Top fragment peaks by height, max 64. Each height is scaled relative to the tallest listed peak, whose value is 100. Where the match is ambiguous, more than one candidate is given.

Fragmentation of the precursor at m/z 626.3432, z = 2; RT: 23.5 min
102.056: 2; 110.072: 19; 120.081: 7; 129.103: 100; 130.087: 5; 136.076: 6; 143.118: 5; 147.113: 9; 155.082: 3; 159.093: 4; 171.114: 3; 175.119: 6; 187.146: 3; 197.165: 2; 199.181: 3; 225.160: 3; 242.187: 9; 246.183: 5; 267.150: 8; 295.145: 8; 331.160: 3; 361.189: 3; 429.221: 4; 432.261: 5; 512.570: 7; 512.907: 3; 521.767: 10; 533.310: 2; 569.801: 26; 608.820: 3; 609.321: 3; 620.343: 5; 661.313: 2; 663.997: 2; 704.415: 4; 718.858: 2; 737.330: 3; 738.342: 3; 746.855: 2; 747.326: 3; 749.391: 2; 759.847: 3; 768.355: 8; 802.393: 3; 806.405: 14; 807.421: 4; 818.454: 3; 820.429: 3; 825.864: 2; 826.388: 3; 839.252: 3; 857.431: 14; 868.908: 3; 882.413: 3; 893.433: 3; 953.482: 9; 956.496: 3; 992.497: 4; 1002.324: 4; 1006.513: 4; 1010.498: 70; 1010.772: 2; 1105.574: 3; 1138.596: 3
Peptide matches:
#1 LKGFGESTWVK	0.99
Mods: none | Calculated monoisotopic mass: 1250.6659 Da | Intensity explained: 61% | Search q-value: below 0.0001 | Protein match: Carbon monoxide dehydrogenase (SAMN02745219_00985, A0A1M6DNM0) | Observed mass: 1250.672 Da
Fragment annotation: imm(E) at 102.06, imm(F) at 120.08, y1-H2O at 129.10, y1-NH3 at 130.09, y1 at 147.11, imm(W) at 159.09, b2-NH3 at 225.16, b2 at 242.19, y2 at 246.18, y3 at 432.26, y4 at 533.31, y10++ at 569.80, y5 at 620.34, y6 at 749.39, y7 at 806.41, b8 at 820.43, y8 at 953.48, y9-H2O at 992.50, b9 at 1006.51, y9 at 1010.50, b10 at 1105.57, y10 at 1138.60

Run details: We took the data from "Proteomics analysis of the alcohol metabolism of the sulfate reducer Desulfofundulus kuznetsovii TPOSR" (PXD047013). organism=Desulfofundulus sp. TPOSR. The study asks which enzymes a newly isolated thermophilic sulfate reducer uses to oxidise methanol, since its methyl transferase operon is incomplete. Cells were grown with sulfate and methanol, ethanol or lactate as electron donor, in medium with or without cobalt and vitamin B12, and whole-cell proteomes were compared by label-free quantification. Digestion enzyme: trypsin. The spectra come from Orbitrap Exploris 480, and fragmentation was by HCD.